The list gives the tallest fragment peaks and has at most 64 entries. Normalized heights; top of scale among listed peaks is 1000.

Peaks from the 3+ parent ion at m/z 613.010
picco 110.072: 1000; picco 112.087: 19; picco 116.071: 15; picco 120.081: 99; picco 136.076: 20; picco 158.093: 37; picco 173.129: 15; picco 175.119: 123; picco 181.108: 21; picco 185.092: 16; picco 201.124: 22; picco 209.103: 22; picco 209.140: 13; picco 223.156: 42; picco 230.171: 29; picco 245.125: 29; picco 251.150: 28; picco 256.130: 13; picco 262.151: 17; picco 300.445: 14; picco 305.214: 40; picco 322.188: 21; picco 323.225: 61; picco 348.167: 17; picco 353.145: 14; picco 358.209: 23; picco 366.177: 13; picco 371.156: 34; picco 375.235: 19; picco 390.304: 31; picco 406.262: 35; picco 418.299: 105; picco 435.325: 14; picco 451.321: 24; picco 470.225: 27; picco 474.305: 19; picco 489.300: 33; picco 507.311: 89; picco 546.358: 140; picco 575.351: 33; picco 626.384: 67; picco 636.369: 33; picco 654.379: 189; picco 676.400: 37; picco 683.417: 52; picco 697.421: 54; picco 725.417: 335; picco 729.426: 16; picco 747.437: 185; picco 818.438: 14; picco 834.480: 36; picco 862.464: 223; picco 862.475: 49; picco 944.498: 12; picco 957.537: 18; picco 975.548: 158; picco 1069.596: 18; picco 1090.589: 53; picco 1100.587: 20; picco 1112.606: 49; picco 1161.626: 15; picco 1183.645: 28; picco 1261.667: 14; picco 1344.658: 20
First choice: (+304.21)-TTFAHLDATTVLSR
ID confidence: secure
Not ruled out: nothing close
Modified residues: a TMTpro tag on the N-terminus | Elemental formula: C75[13C]7H134N20[15N]2O25 | Monoisotopic mass: 1836.0066 Da | Bonds covered: 13 of 13 | Source protein: ATP synthase F(1) complex subunit beta, mitochondrial (ATP5F1B, P06576) | Taxon: Homo sapiens | Observed mass: 1836.008 Da
Marked peaks: 110.07 [immonium H] | 725.42 [b4+] | 862.46 [y8+] | 654.38 [b3+] | 747.44 [y7+] | 175.12 [y1+] | 120.08 [immonium F] | 507.31 [b2+] | 626.38 [a3+] | 697.42 [a4+] | 1090.59 [b7+] | 862.48 [b5+] | 1112.61 [y10+] | 223.16 [HL-CO internal] | 305.21 [cleaved tag] | 676.40 [y6+] | 158.09 [y1-NH3+] | 834.48 [a5+] | 406.26 [b1+] | 489.30 [b2-H2O+] | 575.35 [y5+] | 636.37 [b3-H2O+] | 245.13 [y2-NH3+] | 251.15 [HL internal] | 1183.65 [y11+] | 358.21 [y3-NH3+] | 209.10 [AH internal] | 201.12 [TV internal] | 181.11 [AH-CO internal] | 322.19 [AHL internal] | 375.24 [y3+] | 112.09 [immonium R-NH3] | 474.31 [y4+] | 262.15 [y2+] | 729.43 [y7-H2O+] | 1161.63 [b8+] | 173.13 [TV-CO internal] | 366.18 [HLD internal]

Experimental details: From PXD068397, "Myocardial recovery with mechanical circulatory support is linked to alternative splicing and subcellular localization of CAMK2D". The sample was sourced from Homo sapiens. Digested with trypsin. The mass spectrometer used for acquisition was Q Exactive HF-X. Fragments with a clear isotope pattern were recalculated as singly charged ions.